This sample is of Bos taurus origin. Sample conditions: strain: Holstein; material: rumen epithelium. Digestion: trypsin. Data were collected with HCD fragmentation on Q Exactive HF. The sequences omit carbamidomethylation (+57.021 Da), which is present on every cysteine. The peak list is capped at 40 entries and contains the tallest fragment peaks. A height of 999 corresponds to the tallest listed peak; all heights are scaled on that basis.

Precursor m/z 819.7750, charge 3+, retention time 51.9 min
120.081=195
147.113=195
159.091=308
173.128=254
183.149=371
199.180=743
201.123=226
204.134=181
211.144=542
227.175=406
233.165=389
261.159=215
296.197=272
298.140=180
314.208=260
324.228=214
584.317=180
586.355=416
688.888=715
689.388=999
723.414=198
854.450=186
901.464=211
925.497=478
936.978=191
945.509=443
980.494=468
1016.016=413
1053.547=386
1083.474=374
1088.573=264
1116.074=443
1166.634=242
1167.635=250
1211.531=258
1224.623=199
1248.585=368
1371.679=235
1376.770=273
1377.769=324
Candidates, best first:
1. LLSLASALDDNKDGKVDIDDLVK - 0.90
Molecular formula: C106H181N27O39; Calculated mass: 2456.3010 Da; Error: +0.9 ppm; Intensity explained: 27%; Cleavages seen: 7 of 22; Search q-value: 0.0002; Organism: Bos taurus; Order taken from the database: L8-V22
Peak annotations:
147.11 → y(1)
901.46 → y(16)²⁺
936.98 → y(17)²⁺
980.49 → y(18)²⁺
1016.02 → y(19)²⁺
1116.07 → y(21)²⁺
227.18 → b(2)
314.21 → b(3)
296.20 → b(3)-H2O
199.18 → a(2)
Likely also present: LFPLIQAMHPTLAGK, charge 2, m/z 818.97; its peaks: y(2) 204.13, b(2) 261.16, y(6) 586.36, y(7) 723.41, y(8) 854.45, y(9) 925.50, y(10) 1053.55, y(11) 1166.63, y(13) 1376.77